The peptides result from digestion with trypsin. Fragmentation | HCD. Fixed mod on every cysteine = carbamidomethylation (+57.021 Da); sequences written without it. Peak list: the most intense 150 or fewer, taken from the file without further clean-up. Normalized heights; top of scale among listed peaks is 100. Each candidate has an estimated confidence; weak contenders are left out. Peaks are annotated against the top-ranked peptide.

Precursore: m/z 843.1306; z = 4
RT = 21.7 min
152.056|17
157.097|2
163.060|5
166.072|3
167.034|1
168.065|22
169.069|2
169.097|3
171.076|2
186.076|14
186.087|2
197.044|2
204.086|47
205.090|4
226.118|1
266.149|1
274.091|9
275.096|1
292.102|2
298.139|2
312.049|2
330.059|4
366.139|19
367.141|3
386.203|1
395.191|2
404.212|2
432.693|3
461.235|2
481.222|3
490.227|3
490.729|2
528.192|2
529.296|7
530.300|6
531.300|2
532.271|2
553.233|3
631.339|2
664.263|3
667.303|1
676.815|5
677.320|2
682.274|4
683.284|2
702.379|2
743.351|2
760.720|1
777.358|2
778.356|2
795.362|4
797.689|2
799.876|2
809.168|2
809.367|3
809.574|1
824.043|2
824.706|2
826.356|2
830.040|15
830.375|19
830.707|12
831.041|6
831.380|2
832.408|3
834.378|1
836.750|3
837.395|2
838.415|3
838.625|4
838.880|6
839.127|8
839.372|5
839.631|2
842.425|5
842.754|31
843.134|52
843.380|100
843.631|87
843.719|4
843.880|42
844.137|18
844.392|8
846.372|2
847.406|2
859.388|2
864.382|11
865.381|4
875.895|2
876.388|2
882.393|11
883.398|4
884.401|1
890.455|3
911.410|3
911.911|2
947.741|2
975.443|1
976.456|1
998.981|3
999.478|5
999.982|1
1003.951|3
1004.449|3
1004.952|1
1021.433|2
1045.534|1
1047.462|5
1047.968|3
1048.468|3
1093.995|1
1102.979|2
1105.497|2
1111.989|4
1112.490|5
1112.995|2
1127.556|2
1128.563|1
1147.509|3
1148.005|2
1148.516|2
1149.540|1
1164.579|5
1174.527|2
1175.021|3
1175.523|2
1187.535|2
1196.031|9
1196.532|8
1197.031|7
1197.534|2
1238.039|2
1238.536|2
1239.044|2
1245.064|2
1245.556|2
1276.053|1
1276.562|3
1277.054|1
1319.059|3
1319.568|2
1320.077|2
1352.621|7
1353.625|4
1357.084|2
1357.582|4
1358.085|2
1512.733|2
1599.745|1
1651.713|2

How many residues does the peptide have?
The peptide has 30 residues.

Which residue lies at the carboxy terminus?
K, lysine.

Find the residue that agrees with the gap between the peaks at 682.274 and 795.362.
The observed gap, 113.088, agrees with the residue mass of leucine or isoleucine (L/I), 113.084.

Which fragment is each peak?
y3 +QEK: 404.212
y7: 847.406
y9 +EE: 1105.497
y13: 1651.713
y13++: 826.356
y14++ +V: 875.895
y15++ +A: 911.410
y16++ +Q: 975.443
y17++ +G: 1003.951
y18++ +S: 1047.462
y19++ +E: 1111.989
y20++ +A: 1147.509
y21++ +P: 1196.031
y21+++: 797.689
y22+++ +P: 830.040
b5: 553.233
b6 +E: 682.274
b7 +I: 795.362
b8 +S: 882.393
b9++ +P: 490.227
b12 +PAE: 1276.562
y3-H2O: 386.203
y19-H2O++: 1102.979
b6-H2O: 664.263
b7-H2O: 777.358
b8-H2O: 864.382
b8-H2O++: 432.693
b9-H2O++: 481.222
prec-H2O++++: 838.625
prec-NH3++++: 838.880
prec++++: 843.134
internal PPA: 266.149
internal PAE: 298.139
internal PPAE: 395.191
b9++ isotope: 490.729
b6 isotope: 683.284
y22+++ isotope: 830.375
y22+++ 2nd isotope: 830.707
y22+++ 3rd isotope: 831.041
prec-NH3++++ isotope: 839.127
prec-NH3++++ 2nd isotope: 839.372
prec-NH3++++ 3rd isotope: 839.631
prec++++ isotope: 843.380
prec++++ 2nd isotope: 843.631
prec++++ 3rd isotope: 843.880
b8-H2O isotope: 865.381
b8 isotope: 883.398
b8 2nd isotope: 884.401
y15++ isotope: 911.911
y17++ isotope: 1004.449
y17++ 2nd isotope: 1004.952
y18++ isotope: 1047.968
y18++ 2nd isotope: 1048.468
y19++ isotope: 1112.490
y19++ 2nd isotope: 1112.995
y20++ isotope: 1148.005
y20++ 2nd isotope: 1148.516
y21++ isotope: 1196.532
y21++ 2nd isotope: 1197.031
y21++ 3rd isotope: 1197.534

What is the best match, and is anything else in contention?
EQSHAEISPPAESGQAVEECKEEGEEKQEK (confidence 0.99)

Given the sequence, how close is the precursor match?
Error in ppm: -0.5 (calculated m/z 843.1310).